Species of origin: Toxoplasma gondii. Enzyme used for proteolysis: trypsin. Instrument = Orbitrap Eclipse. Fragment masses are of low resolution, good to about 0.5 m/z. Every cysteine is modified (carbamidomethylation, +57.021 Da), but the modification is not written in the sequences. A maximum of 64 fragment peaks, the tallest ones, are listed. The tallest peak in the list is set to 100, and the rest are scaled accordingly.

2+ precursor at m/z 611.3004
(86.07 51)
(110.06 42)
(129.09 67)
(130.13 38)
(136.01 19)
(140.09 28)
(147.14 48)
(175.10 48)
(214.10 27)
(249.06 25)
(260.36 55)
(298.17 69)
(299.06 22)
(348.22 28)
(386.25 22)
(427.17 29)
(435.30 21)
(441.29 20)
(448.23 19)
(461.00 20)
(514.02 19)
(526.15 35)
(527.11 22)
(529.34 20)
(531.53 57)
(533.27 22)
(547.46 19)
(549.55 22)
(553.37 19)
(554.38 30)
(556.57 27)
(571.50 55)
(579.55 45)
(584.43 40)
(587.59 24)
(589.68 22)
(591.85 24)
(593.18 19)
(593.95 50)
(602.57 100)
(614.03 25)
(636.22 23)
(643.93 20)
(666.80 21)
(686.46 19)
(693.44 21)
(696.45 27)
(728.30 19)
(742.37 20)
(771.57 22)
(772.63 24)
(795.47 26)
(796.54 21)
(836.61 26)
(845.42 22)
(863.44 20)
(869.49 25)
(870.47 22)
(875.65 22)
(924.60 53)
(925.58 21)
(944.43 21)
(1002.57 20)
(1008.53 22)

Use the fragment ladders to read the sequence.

Precursor (2+) at m/z 611.3004: neutral mass 1220.586 Da.

In the y series, reading runs from the C-terminus and begins at water plus a proton (19.018):
y1 147.14: +128.12 = K/Q
y2 260.36: +113.22 = L/I
y? 533.27: +272.91 = a gap that fits C(+57.02) + L/I, or S + W (order open)
y? 696.45: +163.18 = Y
y? 795.47: +99.02 = V
y? 924.60: +129.13 = E
Delta mass, final y ion to intact peptide (MH+): 296.99 = a gap that fits C(+57.02) + H (order open)

b series (read from the N-terminus; start 1.007, a proton):
b2 298.17: +297.16 = a gap that fits C(+57.02) + H (order open)
b3 427.17: +129.00 = E
b4 526.15: +98.98 = V
b? 863.44: +337.29 = a gap (residues unknown)
How far from the last b ion to MH+ minus water? 340.14 = a gap (residues unknown)

From b 863.44, y 533.27 and the neutral mass: 174.11 = a gap consistent with S + S
From b 863.44, y 260.36 and the neutral mass: 98.80 = V

Reading, N- to C-terminus: (297.16 Da)EVY(174.11 Da)VL(K/Q) (unresolved stretches are given as masses). Read L as L or I.

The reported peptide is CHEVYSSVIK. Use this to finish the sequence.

297.16 = C(cam)H (calculated 297.090)
174.11 = SS (calculated 174.064)
The whole peptide comes to 1220.586 Da, against 1220.586 measured.

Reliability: 99%
Assignments: 602.57: precursor-H2O++; 298.17: b2; 129.09: y1-H2O; 531.53: y9++; 260.36: y2; 924.60: y8; 86.07: immonium L/I; 147.14: y1; 110.06: immonium H; 526.15: b4; 427.17: b3; 696.45: y6; 795.47: y7; 845.42: b7-H2O; 533.27: y5; 925.58: y8 isotope; 944.43: b8-H2O; 863.44: b7; 136.01: immonium Y